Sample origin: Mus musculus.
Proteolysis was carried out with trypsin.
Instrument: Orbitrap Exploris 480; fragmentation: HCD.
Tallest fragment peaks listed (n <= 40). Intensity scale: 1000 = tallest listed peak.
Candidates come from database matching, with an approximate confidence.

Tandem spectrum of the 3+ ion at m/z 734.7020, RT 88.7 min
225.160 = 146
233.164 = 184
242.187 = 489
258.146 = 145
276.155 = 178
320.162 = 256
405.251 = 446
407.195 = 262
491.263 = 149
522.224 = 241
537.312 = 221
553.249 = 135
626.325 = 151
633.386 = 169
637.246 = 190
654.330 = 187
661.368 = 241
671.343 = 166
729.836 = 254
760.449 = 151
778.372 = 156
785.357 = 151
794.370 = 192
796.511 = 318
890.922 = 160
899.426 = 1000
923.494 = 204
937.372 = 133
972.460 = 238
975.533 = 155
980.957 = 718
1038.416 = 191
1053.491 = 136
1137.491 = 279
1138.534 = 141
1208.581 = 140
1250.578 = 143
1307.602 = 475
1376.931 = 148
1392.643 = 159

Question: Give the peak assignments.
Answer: y15 2+ at 899.426, y16 2+ at 980.957, b2 at 242.187, b3 at 405.251, y3 at 407.195, y12 2+ at 729.836, y4 at 522.224, y8 at 1038.416, y5 at 637.246, y2 at 276.155, y15-NH3 2+ at 890.922, y13-H2O 2+ at 785.357, b2-NH3 at 225.160, y2-H2O at 258.146, y7 at 937.372

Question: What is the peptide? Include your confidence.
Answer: LKYPIEHGIITNWDDMEK, probability 0.99

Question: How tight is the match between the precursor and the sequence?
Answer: The expected m/z is 734.7015, making the error +0.7 ppm.

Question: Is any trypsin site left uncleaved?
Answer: 1, located after K2.

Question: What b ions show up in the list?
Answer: b2 and b3.

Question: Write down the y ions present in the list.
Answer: y2, y3, y4, y5, y7, y8, y12, y15 and y16.